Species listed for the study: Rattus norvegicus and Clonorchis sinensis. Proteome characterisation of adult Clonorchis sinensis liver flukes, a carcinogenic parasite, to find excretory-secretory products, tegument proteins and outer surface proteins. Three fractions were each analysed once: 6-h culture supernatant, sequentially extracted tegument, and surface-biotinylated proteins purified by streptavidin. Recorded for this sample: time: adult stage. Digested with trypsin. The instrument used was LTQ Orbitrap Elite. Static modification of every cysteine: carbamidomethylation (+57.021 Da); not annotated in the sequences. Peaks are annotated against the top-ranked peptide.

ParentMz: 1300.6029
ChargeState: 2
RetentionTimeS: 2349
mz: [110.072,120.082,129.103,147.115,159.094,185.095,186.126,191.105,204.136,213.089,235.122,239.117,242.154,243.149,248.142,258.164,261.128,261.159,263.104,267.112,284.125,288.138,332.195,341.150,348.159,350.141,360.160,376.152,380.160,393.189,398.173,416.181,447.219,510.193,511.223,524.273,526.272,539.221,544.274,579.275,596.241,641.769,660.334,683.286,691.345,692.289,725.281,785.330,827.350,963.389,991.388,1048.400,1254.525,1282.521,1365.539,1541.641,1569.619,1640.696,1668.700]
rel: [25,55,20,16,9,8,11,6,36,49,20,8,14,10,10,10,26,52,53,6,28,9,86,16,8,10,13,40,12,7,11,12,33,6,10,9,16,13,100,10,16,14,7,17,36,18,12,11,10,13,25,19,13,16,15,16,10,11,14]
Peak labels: 147.115 y1 +K | 204.136 y2 +G | 261.159 y3 +G | 332.195 y4 +A | 447.219 y5 +D | 544.274 y6 +P | 691.345 y7 +F | 261.128 b2 +(+42.01)-AF | 376.152 b3 +D | 539.221 b4 +Y | 596.241 b5 +G | 725.281 b6 +E | 991.388 b8 +EH | 1048.400 b9 +G | 1282.521 b11 +PH | 641.769 b11^2+ | 692.289 b12^2+ +T | 1569.619 b13 +W | 785.330 b13^2+ | 1668.700 b14 +V | 129.103 y1-H2O | 186.126 y2-H2O | 243.149 y3-H2O | 526.272 y6-H2O | 1365.539 b12-H2O | 683.286 b12-H2O^2+ | 348.159 a3 | 511.223 a4 | 963.389 a8 | 1254.525 a11 | 185.095 internal PD-CO | 213.089 internal PD | 235.122 internal PH | 239.117 internal HT | 242.154 internal LQ | 263.104 internal FD | 267.112 internal EH | 284.125 internal PDA | 288.138 internal TW | 341.150 internal PDAG | 360.160 internal FPD | 393.189 internal GPHT | 110.072 imm(H) | 120.082 imm(F) | 159.094 imm(W)
Best match: (+42.01)-AFDYGEEHGPHTWVLQFPDAGGK (almost certain, 99%)
Precursor mass error: +5.6 ppm | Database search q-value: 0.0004 | From protein: Carbonic anhydrase 2 (CSKR_100863, A0A8T1M4I5) | Measured neutral mass: 2599.191 Da